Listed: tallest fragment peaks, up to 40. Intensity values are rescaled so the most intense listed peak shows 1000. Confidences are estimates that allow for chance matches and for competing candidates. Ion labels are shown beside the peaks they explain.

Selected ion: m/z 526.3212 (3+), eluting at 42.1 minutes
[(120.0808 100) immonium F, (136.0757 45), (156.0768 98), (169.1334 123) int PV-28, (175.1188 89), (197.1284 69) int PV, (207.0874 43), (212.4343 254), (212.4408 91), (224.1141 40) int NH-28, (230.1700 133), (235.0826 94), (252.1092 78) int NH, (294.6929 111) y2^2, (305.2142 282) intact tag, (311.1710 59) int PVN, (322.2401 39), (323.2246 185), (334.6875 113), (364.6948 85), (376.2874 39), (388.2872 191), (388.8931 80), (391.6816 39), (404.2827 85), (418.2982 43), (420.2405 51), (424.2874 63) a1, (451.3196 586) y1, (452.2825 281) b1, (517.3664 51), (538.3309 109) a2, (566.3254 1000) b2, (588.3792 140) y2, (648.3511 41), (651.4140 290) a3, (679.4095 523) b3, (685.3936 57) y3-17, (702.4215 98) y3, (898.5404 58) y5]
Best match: (+304.21)-FNIPVNHK(+304.21), 0.99
Molecular formula: C61[13C]14H119N15[15N]4O17 | Monoisotopic mass: 1575.9382 Da | Bonds covered: 6 of 7 | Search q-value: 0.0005 | Species: Rattus norvegicus

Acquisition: Organism of origin: Rattus norvegicus. Conditions of this sample: material: whole brain. The proteins had been digested by trypsin. Instrument: Orbitrap Fusion (fragmentation by HCD).